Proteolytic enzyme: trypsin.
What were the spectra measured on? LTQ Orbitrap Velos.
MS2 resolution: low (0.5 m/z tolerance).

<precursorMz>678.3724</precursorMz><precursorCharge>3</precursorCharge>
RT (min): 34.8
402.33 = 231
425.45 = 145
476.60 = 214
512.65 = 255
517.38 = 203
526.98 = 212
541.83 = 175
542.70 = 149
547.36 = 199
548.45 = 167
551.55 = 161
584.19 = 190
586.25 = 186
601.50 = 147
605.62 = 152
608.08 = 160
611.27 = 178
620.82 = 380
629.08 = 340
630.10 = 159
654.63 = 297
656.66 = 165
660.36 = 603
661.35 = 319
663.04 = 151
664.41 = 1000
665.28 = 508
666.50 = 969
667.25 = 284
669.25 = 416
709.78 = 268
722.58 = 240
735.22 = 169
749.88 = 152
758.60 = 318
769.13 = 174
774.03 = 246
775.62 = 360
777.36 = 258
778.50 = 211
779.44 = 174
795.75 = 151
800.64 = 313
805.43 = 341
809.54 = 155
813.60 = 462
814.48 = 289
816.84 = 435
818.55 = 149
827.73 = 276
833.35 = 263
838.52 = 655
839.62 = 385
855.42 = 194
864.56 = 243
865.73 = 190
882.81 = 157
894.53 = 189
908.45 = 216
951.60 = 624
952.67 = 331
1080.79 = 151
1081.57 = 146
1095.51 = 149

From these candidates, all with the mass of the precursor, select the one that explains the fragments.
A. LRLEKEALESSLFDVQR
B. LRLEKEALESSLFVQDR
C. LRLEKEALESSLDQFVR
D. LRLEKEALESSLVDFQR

Option A.

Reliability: secure, 99%
Interpreted peaks:
- 402.33: y3 +VQR
- 517.38: y4 +D
- 664.41: y5 +F
- 777.36: y6 +L
- 864.56: y7 +S
- 951.60: y8 +S
- 476.60: y8++
- 882.81: y15++
- 541.83: b9++
- 629.08: b11++ +SS
- 816.84: b14++ +LFD
- 665.28: y5 13C
- 952.67: y8 13C